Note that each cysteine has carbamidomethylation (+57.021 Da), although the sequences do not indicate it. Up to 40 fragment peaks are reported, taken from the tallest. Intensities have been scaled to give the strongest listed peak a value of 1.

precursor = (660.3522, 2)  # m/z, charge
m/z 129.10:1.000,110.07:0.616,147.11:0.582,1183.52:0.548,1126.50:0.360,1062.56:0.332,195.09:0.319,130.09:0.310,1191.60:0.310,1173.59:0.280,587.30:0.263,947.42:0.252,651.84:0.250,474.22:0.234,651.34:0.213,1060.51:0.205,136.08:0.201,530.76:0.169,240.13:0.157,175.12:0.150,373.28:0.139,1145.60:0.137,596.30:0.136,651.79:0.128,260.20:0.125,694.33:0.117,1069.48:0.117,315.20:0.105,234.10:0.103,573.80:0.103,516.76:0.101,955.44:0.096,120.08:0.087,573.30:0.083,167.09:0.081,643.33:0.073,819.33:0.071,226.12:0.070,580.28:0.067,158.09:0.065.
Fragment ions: y1 +K (147.11); y2 +L (260.20); y3 +L (373.28); y9 (1062.56); y10 +E (1191.60); y10 2+ (596.30); b8 (947.42); b8 2+ (474.22); b9 +L (1060.51); b9 2+ (530.76); b10 +L (1173.59); b10 2+ (587.30); y1-H2O (129.10); y1-NH3 (130.09); b2-H2O (240.13); a10 (1145.60); precursor-H2O 2+ (651.34); precursor-NH3 2+ (651.84)
Top hit: KEGMTREDLLK
Estimated confidence: near certain
Next best: -
Mods: none
Molecular formula: C55H98N16O19S
Error: -1.2 ppm
Bonds covered: 5 of 10
Precursor neutral mass: 1318.690 Da
Order taken from the database: G3-D8
Another precursor seems to contribute: HGGGGGGFGGGGFGSR, charge 2, m/z 660.79; its peaks: y1 (175.12); b2 (195.09); y6 (580.28); y8 (694.33); y11 (955.44); y13 (1069.48); y14 (1126.50); y15 (1183.52)

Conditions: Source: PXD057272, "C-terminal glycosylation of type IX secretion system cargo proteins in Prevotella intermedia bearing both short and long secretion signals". The sample under study is from Prevotella intermedia ATCC 25611 = DSM 20706. Experimental condition: strain: ATCC 25611; medium: brain-heart infusion and tryptic soy broth with hemin, vitamin K and cysteine; time: 24 h growth. Digest: trypsin. Measured on Orbitrap Fusion Lumos.